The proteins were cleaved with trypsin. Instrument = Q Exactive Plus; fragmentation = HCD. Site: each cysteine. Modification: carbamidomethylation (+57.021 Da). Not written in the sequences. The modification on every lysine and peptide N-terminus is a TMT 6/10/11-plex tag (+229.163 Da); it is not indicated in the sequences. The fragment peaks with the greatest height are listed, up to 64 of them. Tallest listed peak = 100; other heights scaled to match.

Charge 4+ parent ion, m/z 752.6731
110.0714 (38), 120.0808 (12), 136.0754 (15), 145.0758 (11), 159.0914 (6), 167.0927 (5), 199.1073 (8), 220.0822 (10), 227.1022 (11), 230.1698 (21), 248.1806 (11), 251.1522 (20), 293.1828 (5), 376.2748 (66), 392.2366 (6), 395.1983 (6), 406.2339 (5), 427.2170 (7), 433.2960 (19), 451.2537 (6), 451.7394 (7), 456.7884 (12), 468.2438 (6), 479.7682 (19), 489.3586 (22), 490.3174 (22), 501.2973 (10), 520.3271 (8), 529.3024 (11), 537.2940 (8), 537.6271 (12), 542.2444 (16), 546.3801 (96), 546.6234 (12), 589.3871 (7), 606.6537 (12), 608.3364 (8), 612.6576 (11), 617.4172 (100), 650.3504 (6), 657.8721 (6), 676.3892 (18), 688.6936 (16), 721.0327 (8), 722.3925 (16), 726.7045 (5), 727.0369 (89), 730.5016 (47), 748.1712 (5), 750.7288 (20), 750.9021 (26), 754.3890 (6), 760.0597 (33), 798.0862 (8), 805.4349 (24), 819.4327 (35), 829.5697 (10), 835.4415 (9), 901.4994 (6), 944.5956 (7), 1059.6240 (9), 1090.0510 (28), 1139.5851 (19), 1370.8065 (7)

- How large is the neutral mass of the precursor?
  Neutral mass: 3006.663 Da; formula: (m/z − 1.00728) × 4.

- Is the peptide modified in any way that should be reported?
  No modification to report.

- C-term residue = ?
  Lysine, K.

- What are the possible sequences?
  RDPNVFVGTVEGHPTLDDVIAGLK
Chance of being right: 99%

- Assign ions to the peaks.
  110.0714 = Imm-H, 120.0808 = Imm-F, 199.1073 = int PT, 230.1698 = whole tag, 251.1522 = b2(2+), 376.2748 = y1, 406.2339 = b5(2+), 427.2170 = int PTLD, 479.7682 = b6(2+), 489.3586 = y2, 501.2973 = b2, 529.3024 = b7(2+), 542.2444 = int PTLDD, 546.3801 = y3, 546.6234 = b13(3+), 608.3364 = b9(2+), 612.6576 = b15(3+), 617.4172 = y4, 650.3504 = b16(3+), 657.8721 = b10(2+), 688.6936 = b17(3+), 722.3925 = b11(2+), 727.0369 = b18(3+), 730.5016 = y5, 748.1712 = prec-H2O(4+), 750.9021 = b12(2+), 760.0597 = b19(3+), 819.4327 = b13(2+), 829.5697 = y6, 944.5956 = y7, 1059.6240 = y8, 1090.0510 = b18(2+), 1139.5851 = b19(2+), 1370.8065 = y11
Another precursor seems to contribute: M(+15.99)VTVPGALEYSEFVGGK/3 at m/z 753.41, with 433.2960 = y2, 490.3174 = y3, 589.3871 = y4, 676.3892 = b4, 901.4994 = b7